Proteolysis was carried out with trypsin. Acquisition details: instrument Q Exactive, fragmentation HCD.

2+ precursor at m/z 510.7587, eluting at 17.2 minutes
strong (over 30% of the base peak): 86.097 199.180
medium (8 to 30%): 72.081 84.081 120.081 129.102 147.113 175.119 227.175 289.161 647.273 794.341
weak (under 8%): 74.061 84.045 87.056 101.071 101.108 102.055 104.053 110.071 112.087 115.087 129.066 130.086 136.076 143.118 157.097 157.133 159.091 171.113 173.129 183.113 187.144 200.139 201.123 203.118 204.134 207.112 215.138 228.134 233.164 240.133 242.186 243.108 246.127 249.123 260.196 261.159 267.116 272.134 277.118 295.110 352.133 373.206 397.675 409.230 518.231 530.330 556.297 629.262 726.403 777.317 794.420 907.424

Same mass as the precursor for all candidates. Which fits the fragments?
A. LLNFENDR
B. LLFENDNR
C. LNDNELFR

B. Matched fragment ions of the b and y series: 6 for A, 8 for B and 3 for C.

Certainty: firm
Annotation:
imm E-H2O 84.045
imm L/I 86.097
imm N 87.056
imm E 102.055
imm R-NH3 112.087
imm F 120.081
y1 175.119
a2 199.180
b2 227.175
LF-CO internal 233.164
FE-CO internal 249.123
LF internal 261.159
y2-NH3 272.134
FE internal 277.118
y2 289.161
y6²⁺ 397.675
y4 518.231
y5-H2O 629.262
y5 647.273
y6-NH3 777.317
y6 794.341
y7 907.424